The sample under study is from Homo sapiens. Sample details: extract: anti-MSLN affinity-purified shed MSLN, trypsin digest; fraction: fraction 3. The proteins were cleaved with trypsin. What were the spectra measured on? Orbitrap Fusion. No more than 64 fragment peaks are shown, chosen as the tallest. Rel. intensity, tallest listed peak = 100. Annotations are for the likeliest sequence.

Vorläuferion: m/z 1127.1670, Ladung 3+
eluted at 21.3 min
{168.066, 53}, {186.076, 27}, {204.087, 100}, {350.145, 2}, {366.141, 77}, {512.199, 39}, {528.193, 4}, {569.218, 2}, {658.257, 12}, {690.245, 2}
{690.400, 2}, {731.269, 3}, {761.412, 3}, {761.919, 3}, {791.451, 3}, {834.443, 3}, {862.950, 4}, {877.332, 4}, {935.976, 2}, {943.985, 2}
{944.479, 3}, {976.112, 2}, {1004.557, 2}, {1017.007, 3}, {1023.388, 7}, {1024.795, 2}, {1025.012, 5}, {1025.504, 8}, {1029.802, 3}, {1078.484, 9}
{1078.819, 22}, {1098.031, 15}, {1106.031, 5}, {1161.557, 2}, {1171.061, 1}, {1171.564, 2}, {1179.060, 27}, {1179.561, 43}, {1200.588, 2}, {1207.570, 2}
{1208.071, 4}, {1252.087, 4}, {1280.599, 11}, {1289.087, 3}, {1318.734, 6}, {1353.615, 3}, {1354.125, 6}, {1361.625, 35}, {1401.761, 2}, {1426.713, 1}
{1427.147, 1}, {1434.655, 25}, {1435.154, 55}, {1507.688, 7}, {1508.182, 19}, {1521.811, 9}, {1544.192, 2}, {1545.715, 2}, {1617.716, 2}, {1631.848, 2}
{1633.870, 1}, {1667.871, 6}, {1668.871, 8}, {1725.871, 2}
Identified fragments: {"168.066": "HexNAc-2H2O oxonium", "186.076": "HexNAc-H2O oxonium", "204.087": "HexNAc oxonium", "366.141": "HexHexNAc oxonium", "512.199": "HexHexNAcFuc oxonium", "528.193": "Hex2HexNAc oxonium", "690.400": "y6", "761.412": "Y1++", "761.919": "Y1++ M+1", "791.451": "y7", "834.443": "Y1+Fuc++", "862.950": "Y2++", "935.976": "Y2+Fuc++", "943.985": "Y3++", "944.479": "Y3++ M+1", "1004.557": "y9", "1025.012": "Y4++", "1106.031": "Y5++", "1318.734": "Y0", "1521.811": "Y1", "1667.871": "Y1+Fuc", "1668.871": "Y1+Fuc M+1"}
Rank 1: KWNVTSLETLK, glycosylated (about 2061 Da of glycan, composition uncertain)
ID confidence: 0.90
Not ruled out: none